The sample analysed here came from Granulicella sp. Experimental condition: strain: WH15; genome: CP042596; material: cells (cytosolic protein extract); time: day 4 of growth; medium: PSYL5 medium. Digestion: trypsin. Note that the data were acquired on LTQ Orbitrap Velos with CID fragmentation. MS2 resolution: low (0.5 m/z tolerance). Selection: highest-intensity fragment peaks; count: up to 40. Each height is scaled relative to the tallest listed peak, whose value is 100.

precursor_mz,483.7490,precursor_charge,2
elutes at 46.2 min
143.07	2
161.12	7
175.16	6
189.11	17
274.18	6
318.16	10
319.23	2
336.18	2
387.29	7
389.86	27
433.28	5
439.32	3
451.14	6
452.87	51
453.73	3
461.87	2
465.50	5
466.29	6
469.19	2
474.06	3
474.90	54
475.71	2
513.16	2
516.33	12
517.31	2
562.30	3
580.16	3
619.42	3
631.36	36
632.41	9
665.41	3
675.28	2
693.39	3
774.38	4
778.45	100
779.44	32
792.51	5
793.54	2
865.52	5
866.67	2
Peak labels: 175.16 [y1 +R]; 274.18 [y2 +V]; 387.29 [y3 +L]; 516.33 [y4 +E]; 631.36 [y5 +D]; 778.45 [y6 +F]; 389.86 [y6 2+]; 865.52 [y7 +S]; 189.11 [b2 +TS]; 336.18 [b3 +F]; 451.14 [b4 +D]; 580.16 [b5 +E]; 693.39 [b6 +L]; 792.51 [b7 +V]; 318.16 [b3-H2O]; 562.30 [b5-H2O]; 675.28 [b6-H2O]; 774.38 [b7-H2O]; 161.12 [a2]; 665.41 [a6]; 474.90 [precursor-H2O 2+]; 517.31 [y4 M+1]; 632.41 [y5 M+1]; 779.44 [y6 M+1]; 793.54 [b7 M+1]; 866.67 [y7 M+1]
Candidates:
- TSFDELVR (99%)
PTMs: none
Molecular formula: C42H67N11O15
Share of listed intensity explained: 80%
Backbone bonds with an ion: 7 of 7
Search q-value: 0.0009
Residues the ladder does not order: none